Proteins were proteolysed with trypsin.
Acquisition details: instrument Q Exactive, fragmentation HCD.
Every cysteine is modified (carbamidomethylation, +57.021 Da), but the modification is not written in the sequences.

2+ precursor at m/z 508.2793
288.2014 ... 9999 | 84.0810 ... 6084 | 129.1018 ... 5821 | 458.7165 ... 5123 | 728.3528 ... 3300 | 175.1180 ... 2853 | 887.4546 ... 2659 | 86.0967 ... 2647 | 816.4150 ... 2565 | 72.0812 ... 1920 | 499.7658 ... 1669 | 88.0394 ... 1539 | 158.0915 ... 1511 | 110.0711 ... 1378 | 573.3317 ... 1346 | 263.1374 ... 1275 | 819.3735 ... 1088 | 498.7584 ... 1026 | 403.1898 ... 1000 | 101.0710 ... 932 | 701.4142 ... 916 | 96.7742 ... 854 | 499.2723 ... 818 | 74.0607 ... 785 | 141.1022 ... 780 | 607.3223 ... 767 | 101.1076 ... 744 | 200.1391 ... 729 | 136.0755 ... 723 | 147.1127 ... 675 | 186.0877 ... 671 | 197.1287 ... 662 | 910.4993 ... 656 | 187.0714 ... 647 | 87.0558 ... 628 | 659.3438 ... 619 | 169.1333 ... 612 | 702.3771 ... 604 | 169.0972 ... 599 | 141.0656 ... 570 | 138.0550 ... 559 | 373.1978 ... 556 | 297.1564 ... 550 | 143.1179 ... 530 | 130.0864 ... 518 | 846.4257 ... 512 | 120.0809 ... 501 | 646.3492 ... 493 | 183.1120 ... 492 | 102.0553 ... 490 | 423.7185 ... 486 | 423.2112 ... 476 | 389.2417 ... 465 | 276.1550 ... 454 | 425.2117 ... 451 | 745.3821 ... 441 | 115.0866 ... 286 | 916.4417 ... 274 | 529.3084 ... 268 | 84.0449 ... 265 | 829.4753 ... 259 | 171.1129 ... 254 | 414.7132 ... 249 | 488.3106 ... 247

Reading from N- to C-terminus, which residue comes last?
Arginine, i.e. R.

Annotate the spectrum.
84.04  imm E-H2O
84.08  imm K-NH3
86.10  imm L/I
87.06  imm N
88.04  imm D
101.11  a1
102.06  imm E
143.12  internal GI-CO
158.09  y1-NH3
171.11  internal GI
175.12  y1
183.11  b2-NH3
186.09  internal AN
187.07  internal EG
200.14  b2
288.20  y2
297.16  b3-NH3
425.21  b4-H2O
499.27  prec-H2O++
499.77  prec-NH3++
573.33  y5
702.38  y6
728.35  b7
816.42  y7
887.45  y8

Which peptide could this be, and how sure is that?
KANEGIDLR (99%)